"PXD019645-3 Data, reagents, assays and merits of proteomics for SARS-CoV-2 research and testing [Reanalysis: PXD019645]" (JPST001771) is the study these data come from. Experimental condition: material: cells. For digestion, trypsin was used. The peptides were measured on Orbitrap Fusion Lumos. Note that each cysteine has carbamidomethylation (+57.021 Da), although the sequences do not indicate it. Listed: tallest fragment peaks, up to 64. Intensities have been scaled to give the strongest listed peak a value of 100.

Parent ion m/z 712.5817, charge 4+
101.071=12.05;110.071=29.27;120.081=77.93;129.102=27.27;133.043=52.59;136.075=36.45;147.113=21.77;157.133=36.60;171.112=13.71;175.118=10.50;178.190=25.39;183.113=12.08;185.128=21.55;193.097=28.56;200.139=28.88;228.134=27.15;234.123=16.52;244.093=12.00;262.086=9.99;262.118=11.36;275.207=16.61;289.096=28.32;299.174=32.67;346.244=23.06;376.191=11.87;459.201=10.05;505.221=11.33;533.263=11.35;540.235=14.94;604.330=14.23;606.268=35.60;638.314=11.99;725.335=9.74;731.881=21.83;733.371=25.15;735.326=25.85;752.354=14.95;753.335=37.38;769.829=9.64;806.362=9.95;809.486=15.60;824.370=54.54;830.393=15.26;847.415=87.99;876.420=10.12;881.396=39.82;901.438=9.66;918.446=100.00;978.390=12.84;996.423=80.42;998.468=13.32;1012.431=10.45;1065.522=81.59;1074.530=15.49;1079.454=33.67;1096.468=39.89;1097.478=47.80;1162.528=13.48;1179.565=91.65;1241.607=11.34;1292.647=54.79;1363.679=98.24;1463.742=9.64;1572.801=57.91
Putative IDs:
- GYFHTFAGDTCQVALNFANEEEAKK (confident)
Theoretical neutral mass: 2846.2970 Da | Intensity explained: 89% | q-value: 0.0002
Matched peaks:
101.071=12.05 imm. Q;110.071=29.27 imm. H;120.081=77.93 imm. F;129.102=27.27 y1-H2O;133.043=52.59 imm. C(cam);136.075=36.45 imm. Y;147.113=21.77 y1;157.133=36.60 int AL-CO;171.112=13.71 int VA;175.118=10.50 none;178.190=25.39 none;183.113=12.08 none;185.128=21.55 int AL;193.097=28.56 a2;200.139=28.88 int AK;228.134=27.15 int QV;234.123=16.52 int NF-CO;244.093=12.00 int NE;262.086=9.99 int TC;262.118=11.36 int NF;275.207=16.61 y2;289.096=28.32 int CQ;299.174=32.67 int QVA;346.244=23.06 y3;376.191=11.87 none;459.201=10.05 int CQVA;505.221=11.33 b4;533.263=11.35 y9++;540.235=14.94 b10-H2O++;604.330=14.23 y5;606.268=35.60 b5;638.314=11.99 y11-NH3++;725.335=9.74 a6;731.881=21.83 y13++;733.371=25.15 y6;735.326=25.85 b6-H2O;752.354=14.95 none;753.335=37.38 b6;769.829=9.64 b14-NH3++;806.362=9.95 b7-H2O;809.486=15.60 none;824.370=54.54 b7;830.393=15.26 y7-NH3;847.415=87.99 y7;876.420=10.12 y23+++;881.396=39.82 b8;901.438=9.66 y8-NH3;918.446=100.00 y8;978.390=12.84 none;996.423=80.42 b9;998.468=13.32 none;1012.431=10.45 none;1065.522=81.59 y9;1074.530=15.49 none;1079.454=33.67 b10-H2O;1096.468=39.89 none;1097.478=47.80 b10;1162.528=13.48 y10-NH3;1179.565=91.65 y10;1241.607=11.34 none;1292.647=54.79 y11;1363.679=98.24 y12;1463.742=9.64 none;1572.801=57.91 y14-H2O